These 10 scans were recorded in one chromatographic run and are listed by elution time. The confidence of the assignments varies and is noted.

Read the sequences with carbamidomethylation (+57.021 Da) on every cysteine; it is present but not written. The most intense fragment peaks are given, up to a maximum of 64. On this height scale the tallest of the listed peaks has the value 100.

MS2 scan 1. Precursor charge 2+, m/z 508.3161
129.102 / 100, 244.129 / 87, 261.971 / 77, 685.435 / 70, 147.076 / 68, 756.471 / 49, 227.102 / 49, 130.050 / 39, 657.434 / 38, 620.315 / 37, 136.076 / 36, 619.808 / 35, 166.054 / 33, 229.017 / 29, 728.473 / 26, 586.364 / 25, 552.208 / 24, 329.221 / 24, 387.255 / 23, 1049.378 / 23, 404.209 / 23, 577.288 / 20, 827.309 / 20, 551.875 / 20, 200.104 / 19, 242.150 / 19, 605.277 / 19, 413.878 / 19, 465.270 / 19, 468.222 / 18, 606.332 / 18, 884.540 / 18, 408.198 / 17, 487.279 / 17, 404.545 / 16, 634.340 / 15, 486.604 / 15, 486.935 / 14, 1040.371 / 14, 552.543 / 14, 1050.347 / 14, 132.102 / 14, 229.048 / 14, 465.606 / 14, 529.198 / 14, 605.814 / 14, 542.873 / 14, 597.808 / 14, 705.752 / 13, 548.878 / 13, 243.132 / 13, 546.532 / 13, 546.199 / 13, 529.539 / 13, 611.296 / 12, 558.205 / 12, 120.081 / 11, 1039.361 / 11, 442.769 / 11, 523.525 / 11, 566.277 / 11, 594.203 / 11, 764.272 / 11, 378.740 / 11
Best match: KRTTVVAQL
P(correct): 80%
Alternative assignments: other - 20%
Explained peaks: 685.435 b6; 756.471 b7; 728.473 a7; 586.364 b5; 242.150 y2-H2O; 132.102 y1; 243.132 y2-NH3; 442.769 b8++; 378.740 b7++

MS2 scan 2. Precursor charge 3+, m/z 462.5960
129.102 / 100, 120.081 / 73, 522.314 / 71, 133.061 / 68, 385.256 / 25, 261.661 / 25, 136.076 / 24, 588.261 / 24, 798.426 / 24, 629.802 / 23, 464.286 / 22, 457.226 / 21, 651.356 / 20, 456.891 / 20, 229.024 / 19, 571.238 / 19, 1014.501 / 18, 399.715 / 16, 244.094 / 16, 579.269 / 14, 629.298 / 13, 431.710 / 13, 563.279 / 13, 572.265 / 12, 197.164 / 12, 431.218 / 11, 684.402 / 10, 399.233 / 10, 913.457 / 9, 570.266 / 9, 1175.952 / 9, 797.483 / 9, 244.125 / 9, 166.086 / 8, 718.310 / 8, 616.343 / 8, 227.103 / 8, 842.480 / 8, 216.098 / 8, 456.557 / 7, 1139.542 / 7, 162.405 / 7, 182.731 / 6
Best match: KKQISEQLNALN
P(correct): 90%
Alternative assignments: n/a
Explained peaks: 129.102 b2++; 133.061 y1; 385.256 b3; 842.480 b7
Probable second peptide in the scan: KDQTDFEHRIP, 3+, precursor 462.56. Ions: 522.314 y4; 588.261 b5; 651.356 y5; 798.426 y6; 913.457 y7; 1014.501 y8

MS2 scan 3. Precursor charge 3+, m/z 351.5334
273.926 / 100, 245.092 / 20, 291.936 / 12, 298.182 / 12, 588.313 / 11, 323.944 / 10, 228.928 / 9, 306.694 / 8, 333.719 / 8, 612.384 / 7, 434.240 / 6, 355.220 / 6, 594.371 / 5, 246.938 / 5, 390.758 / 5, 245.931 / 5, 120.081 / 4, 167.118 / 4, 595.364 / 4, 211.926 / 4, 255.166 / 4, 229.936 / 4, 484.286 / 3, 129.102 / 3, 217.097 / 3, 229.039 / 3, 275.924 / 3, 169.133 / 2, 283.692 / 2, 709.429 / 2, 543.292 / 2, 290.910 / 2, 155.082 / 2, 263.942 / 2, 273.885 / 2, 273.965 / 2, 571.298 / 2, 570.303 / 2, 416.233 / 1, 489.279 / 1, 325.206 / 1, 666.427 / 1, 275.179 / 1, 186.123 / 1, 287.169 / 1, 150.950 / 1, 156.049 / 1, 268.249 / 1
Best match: unidentified

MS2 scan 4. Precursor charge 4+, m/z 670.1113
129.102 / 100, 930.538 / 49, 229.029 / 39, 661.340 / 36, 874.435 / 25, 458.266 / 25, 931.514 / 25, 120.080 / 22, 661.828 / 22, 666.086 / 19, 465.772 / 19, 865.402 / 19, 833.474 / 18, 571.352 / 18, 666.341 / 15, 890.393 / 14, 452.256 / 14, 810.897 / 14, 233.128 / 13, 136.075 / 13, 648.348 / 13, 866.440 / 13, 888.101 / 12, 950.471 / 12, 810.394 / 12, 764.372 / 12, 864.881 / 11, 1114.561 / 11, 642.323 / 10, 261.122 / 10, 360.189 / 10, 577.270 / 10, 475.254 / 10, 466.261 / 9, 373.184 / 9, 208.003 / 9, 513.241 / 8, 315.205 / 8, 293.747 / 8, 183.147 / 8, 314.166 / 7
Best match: KKMNLGVGAYRDDNGKPYVLPSVR
P(correct): 90%
Alternative assignments: n/a
Explained peaks: 129.102 b2++; 930.538 y8; 874.435 b16++; 458.266 y4; 465.772 y8++; 833.474 y7; 571.352 y5; 810.897 b15++ 13C; 136.075 Y immonium; 810.394 b15++; 360.189 PYV internal

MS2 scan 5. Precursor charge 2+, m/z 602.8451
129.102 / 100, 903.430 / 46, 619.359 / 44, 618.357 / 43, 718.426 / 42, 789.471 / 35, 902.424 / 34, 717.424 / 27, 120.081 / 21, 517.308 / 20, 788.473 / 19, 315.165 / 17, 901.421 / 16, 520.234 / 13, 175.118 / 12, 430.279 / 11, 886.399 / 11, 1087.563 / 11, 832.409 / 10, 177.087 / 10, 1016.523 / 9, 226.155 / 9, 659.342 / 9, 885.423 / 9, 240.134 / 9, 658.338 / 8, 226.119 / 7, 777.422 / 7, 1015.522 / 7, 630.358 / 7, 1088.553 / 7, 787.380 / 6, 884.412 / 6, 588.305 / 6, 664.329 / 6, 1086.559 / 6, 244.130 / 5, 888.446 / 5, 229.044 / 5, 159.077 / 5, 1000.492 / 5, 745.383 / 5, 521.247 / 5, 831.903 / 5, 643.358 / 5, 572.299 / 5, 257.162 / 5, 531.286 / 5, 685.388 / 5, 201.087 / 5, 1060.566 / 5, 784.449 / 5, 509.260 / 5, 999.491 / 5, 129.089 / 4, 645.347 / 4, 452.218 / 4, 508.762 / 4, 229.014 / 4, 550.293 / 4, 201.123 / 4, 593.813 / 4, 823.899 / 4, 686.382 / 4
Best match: KWIFVGGKGGVG
P(correct): 70%
Alternative assignments: other - 30%
Explained peaks: 120.081 F immonium; 777.422 y9; 630.358 y8; 531.286 y7
Probable second peptide in the scan: KTVEEAENIAVTSGVVR, 3+, precursor 601.33. Ions: 175.118 y1; 430.279 y4; 517.308 y5; 618.357 y6; 658.338 b6; 717.424 y7; 787.380 b7; 901.421 b8

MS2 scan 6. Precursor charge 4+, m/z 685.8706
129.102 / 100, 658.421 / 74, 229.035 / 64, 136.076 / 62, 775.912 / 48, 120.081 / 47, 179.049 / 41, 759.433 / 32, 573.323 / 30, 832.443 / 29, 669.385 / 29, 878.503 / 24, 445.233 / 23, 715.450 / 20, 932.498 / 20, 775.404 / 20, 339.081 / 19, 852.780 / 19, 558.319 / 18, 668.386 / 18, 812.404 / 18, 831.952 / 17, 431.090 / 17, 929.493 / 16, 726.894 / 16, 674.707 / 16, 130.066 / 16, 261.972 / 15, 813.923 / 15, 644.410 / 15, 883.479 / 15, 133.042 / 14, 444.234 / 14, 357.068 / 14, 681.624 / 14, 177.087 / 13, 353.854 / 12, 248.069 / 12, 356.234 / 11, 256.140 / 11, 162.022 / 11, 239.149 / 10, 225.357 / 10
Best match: KRPTKDSYTLTEELAEYAEIRVK
P(correct): 90%
Alternative assignments: n/a
Explained peaks: 129.102 y1-H2O; 136.076 Y immonium; 775.912 y13++; 832.443 y14++; 878.503 y7; 445.233 TLTE internal; 715.450 y6; 775.404 b13++; 831.952 b14++; 644.410 y5; 681.624 prec-NH3++++; 239.149 y6+++

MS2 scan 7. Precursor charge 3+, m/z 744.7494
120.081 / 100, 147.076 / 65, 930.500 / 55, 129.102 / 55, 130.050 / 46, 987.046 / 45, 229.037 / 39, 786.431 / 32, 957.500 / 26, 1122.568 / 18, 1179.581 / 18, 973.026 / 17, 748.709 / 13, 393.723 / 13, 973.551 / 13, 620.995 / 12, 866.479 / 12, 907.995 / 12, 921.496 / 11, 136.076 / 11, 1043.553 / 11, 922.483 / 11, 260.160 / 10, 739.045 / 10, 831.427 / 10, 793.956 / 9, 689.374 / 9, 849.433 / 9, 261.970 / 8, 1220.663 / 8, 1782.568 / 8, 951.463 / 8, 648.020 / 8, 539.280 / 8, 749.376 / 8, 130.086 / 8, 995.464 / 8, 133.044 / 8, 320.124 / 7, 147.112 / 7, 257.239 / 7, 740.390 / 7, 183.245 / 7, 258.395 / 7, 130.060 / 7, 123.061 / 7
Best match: KAVANQTSATFLRVVGSELIQ
P(correct): 60%
Alternative assignments: other - 40%
Explained peaks: 120.081 F immonium; 147.076 y1; 930.500 b18++; 130.050 y1-NH3; 987.046 b19++; 921.496 b18-H2O++; 260.160 y2; 793.956 b15++

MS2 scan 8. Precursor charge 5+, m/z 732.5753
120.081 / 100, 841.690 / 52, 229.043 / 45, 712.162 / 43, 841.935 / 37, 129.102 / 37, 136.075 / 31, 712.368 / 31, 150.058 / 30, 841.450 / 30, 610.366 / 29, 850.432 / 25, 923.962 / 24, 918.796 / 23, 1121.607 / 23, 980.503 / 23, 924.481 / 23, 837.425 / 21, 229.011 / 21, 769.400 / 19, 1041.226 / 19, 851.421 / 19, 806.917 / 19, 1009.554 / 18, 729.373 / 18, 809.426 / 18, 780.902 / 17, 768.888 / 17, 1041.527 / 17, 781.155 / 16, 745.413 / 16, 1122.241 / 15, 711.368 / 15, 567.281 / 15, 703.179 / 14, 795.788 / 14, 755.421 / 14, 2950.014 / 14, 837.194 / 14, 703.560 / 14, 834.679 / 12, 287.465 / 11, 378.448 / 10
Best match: KRIPDTRVHCCLYFISPTGHSLRPLDLEFM
P(correct): 90%
Alternative assignments: n/a
Explained peaks: 120.081 F immonium; 136.075 Y immonium; 712.368 b11++; 150.058 y1; 610.366 b5; 850.432 b13++; 923.962 b14++; 980.503 b15++; 806.917 y14++; 768.888 b12++; 567.281 b13+++

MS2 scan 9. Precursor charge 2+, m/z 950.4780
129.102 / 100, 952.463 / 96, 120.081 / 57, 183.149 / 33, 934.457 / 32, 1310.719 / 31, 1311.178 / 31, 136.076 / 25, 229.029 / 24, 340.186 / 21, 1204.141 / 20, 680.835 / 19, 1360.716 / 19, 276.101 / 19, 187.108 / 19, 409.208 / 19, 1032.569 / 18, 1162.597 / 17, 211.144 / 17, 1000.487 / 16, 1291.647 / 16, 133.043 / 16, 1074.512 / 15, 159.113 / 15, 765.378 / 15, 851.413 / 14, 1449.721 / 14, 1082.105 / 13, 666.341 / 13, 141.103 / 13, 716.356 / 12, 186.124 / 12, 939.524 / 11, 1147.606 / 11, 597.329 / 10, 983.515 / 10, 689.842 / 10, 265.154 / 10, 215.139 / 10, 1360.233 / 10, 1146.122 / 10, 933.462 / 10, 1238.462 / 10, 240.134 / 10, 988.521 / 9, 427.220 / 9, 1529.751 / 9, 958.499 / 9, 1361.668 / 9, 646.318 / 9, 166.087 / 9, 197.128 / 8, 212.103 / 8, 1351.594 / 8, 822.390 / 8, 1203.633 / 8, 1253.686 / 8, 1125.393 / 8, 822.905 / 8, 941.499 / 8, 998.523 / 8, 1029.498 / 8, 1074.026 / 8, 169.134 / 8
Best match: KTYTDELTPIESAVSVF
P(correct): 98%
Alternative assignments: n/a
Explained peaks: 952.463 b8; 120.081 F immonium; 934.457 b8-H2O; 136.076 Y immonium; 340.186 PIE internal; 680.835 b12-H2O++; 1162.597 b10; 1291.647 b11; 851.413 b7; 1449.721 b13; 716.356 b13-H2O++; 597.329 PIESAV internal; 689.842 b12++; 265.154 y2; 427.220 PIES internal; 1361.668 b12-NH3; 646.318 b11++; 166.087 y1

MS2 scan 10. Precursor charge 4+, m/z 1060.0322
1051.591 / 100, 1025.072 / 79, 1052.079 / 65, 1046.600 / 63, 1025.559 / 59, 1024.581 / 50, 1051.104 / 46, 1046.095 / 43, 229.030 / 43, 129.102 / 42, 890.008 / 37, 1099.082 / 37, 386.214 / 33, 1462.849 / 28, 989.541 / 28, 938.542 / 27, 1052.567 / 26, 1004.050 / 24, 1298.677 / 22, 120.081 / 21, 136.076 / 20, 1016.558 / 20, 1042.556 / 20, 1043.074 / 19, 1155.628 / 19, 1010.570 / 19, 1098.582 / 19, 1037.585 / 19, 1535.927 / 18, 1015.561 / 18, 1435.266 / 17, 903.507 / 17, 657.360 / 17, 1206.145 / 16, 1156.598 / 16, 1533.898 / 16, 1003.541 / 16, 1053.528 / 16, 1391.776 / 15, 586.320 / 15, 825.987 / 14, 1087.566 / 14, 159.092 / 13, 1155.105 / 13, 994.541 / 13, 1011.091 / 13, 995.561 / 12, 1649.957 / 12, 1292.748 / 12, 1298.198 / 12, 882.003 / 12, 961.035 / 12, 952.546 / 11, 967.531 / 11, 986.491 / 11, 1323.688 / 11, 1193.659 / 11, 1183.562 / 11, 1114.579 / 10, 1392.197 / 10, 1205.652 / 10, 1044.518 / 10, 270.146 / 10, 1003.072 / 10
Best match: KAEPPQCTSLAWSADGQTLFAGYTDNLVRVWQVTIGTR
P(correct): 60%
Alternative assignments: other - 40%
Explained peaks: 1099.082 y19++ 13C; 989.541 y17++; 120.081 F immonium; 136.076 Y immonium; 1042.556 y9-NH3; 1098.582 y19++; 1206.145 y21++ 13C; 159.092 W immonium; 1155.105 y20++; 1298.198 y23++; 961.035 y16++; 1183.562 b11; 1205.652 y21++

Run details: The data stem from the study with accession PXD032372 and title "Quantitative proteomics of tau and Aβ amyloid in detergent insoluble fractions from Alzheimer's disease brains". Sample species: Homo sapiens. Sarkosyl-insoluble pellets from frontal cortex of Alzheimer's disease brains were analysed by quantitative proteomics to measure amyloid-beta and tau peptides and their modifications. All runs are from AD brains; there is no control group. Sample details: material: frontal cortex; clinical group: Alzheimer's disease. Digestion of the proteins employed Lys-N. The measurements used Orbitrap Eclipse as the mass spectrometer and HCD for fragmentation.